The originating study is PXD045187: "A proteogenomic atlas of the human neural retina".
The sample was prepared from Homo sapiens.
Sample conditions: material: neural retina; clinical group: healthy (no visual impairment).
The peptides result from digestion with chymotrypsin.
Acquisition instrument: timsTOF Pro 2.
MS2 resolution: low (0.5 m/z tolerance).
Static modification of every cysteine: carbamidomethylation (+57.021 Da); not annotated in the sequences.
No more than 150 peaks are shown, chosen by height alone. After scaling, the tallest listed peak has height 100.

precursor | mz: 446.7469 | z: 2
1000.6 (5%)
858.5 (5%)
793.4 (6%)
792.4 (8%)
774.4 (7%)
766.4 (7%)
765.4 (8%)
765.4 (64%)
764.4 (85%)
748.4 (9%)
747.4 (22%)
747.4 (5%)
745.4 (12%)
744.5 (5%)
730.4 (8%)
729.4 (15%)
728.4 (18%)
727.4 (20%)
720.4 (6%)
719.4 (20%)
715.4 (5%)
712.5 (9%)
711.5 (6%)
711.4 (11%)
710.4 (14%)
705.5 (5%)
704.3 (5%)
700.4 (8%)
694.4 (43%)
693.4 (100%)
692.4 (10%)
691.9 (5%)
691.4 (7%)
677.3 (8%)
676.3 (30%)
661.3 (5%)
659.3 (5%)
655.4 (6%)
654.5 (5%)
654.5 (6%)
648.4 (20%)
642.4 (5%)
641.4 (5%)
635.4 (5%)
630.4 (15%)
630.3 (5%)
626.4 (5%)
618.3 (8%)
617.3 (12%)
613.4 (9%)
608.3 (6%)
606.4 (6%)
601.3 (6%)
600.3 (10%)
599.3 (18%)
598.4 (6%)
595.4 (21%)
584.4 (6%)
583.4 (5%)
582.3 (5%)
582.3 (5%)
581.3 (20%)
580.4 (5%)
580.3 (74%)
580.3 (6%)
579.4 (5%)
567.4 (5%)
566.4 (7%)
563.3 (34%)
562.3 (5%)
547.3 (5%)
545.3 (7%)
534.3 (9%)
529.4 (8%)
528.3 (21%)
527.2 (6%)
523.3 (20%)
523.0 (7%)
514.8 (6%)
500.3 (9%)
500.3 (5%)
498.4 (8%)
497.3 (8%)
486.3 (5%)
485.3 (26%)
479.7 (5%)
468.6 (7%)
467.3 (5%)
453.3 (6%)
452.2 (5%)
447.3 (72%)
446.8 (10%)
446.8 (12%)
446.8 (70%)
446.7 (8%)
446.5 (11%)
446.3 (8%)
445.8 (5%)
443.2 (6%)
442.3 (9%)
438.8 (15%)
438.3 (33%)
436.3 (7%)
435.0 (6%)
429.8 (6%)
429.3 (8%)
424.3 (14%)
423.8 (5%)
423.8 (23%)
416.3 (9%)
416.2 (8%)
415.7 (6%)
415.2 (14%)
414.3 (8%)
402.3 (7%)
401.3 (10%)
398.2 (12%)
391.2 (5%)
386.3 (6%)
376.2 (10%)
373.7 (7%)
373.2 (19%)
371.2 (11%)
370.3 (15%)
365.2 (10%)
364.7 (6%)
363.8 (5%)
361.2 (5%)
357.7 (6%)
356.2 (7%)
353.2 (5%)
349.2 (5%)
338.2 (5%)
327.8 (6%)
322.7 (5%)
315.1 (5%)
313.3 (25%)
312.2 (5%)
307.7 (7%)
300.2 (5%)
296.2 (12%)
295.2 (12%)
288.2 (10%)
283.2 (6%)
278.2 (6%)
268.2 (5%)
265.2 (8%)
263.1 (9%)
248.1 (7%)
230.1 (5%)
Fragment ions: y4 = 523.3 | y5 +G = 580.3 | y6 +I = 693.4 | y7 +A = 764.4 | b3 +KAI = 313.3 | b4 +G = 370.3 | b5 +K = 498.4 | b6 +D = 613.4 | b7 +N = 727.4 | y2-NH3 = 263.1 | y5-H2O = 562.3 | y5-NH3 = 563.3 | y6-NH3 = 676.3 | y7-NH3 = 747.4 | b3-H2O = 295.2 | b4-NH3 = 353.2 | b6-H2O = 595.4 | b7-NH3 = 710.4 | y6-NH3 iso1 = 677.3 | y6 iso1 = 694.4 | y7-NH3 iso1 = 748.4
Interpretation: KAIGKDNF, probability 99%
Modifications: none | Error: -2.4 ppm | Explained intensity: 31% | Cleavages seen: 7 of 7 | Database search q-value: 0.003 | Source protein: Dihydropyrimidinase-related protein 3 (DPYSL3, Q14195) | Position in protein: 341-348 | Protein's organism: Homo sapiens | Neutral mass: 891.479 Da | Termini: one end was not made by the enzyme | Stretches of unproven order: none